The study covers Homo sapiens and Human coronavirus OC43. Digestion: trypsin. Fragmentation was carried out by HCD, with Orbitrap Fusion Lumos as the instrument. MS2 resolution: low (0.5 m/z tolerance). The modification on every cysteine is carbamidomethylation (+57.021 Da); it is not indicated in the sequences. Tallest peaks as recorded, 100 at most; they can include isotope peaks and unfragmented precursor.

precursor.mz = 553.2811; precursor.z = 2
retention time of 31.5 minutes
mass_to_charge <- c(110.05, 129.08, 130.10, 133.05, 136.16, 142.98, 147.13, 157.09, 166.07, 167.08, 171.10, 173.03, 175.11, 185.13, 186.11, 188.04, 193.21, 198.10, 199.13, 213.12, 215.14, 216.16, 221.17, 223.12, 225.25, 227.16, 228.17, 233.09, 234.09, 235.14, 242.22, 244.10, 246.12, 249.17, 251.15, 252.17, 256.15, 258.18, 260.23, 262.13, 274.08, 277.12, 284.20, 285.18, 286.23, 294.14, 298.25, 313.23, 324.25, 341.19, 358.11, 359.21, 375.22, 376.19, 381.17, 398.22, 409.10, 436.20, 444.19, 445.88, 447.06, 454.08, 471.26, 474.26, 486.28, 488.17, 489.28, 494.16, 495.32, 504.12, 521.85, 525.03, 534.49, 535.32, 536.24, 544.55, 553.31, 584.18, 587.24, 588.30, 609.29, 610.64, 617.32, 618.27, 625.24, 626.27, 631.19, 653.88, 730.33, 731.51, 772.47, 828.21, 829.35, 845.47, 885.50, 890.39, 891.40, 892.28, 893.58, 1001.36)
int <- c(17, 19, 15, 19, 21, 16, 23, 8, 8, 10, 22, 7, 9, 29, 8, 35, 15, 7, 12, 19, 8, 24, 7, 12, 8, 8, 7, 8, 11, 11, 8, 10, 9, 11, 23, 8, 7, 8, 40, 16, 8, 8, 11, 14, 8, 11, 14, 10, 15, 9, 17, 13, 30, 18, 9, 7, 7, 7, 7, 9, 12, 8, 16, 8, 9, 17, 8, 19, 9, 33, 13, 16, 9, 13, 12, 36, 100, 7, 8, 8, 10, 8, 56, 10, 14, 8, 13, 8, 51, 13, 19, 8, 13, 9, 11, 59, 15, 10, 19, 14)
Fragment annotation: y1 at 147.13, y2 at 260.23, y3 at 375.22, y4 at 504.12, y5 at 617.32, y6 at 730.33, y7 at 890.39, b2 at 216.16, y1-H2O at 129.08, y2-H2O at 242.22, b2-H2O at 198.10, b2-NH3 at 199.13, b4-H2O at 471.26, b7-NH3 at 829.35, a2 at 188.04, b3-H2O or y3-NH3 at 358.11, parent-H2O(2+) at 544.55, y5 13C at 618.27, y6 13C at 731.51, y7 13C at 891.40
ID: NTCIIEDLK (confidence 99%)
Formula: C46H80N12O17S
Calculated mass: 1104.5485 Da
Error: -0.8 ppm
Backbone bonds with an ion: 7 of 8
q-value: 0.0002
Protein match: Centrosomal protein of 290 kDa (CEP290, O15078)
Organism: Homo sapiens
Residues the ladder does not order: N1-T2